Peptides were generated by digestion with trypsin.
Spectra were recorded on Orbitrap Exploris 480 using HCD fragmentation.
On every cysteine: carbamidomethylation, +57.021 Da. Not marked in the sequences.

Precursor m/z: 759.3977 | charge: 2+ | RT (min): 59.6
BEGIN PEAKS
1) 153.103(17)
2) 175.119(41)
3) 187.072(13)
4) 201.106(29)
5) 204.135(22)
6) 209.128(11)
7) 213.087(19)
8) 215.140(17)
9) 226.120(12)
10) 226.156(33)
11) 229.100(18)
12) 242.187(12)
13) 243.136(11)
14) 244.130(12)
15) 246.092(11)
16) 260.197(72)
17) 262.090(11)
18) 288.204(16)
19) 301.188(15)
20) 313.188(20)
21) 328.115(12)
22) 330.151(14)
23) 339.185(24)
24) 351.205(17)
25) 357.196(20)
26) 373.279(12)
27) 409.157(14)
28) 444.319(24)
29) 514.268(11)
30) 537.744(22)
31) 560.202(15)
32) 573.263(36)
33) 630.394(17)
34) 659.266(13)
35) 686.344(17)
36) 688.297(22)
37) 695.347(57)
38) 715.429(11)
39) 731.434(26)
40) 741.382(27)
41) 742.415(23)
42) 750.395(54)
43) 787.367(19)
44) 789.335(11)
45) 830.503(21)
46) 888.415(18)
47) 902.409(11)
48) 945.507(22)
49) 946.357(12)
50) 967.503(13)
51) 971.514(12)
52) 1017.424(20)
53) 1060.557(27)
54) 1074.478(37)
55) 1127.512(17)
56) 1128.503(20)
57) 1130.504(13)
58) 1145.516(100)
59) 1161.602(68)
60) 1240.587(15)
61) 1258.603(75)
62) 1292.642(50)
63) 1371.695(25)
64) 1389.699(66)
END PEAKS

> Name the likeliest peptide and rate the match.
KPMTDDVTGEALIK
Match probability: 99%
Also possible: none

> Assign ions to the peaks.
mz,ion
1145.516,b(11)
1258.603,b(12)
260.197,y(2)
1161.602,y(11)
1389.699,y(13)
695.347,y(13)^2
750.395,parent-H2O^2
1292.642,y(12)
1074.478,b(10)
226.156,b(2)
201.106,int(PM-CO)
1060.557,y(10)
731.434,y(7)
1371.695,b(13)
339.185,b(3)-H2O
444.319,y(4)
688.297,b(6)
537.744,b(10)^2
830.503,y(8)
357.196,b(3)
787.367,b(7)
229.100,int(PM)
888.415,b(8)
1127.512,b(11)-H2O
686.344,b(13)^2
560.202,int(PMTDD)
1240.587,b(12)-H2O
330.151,int(PMT)
187.072,int(GE)
242.187,y(2)-H2O
373.279,y(3)
209.128,b(2)-NH3

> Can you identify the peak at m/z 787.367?
The ion b(7) gives the peak at m/z 787.367; it corresponds to the first 7 residues (KPMTDDV), charge 1+.

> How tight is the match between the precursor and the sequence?
From the calculated m/z, 759.3976, an error of +0.1 ppm follows.

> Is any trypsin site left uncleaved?
No missed cleavages.

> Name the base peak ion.
At m/z 1145.516: b(11), corresponding to the first 11 residues (KPMTDDVTGEA), charge 1+.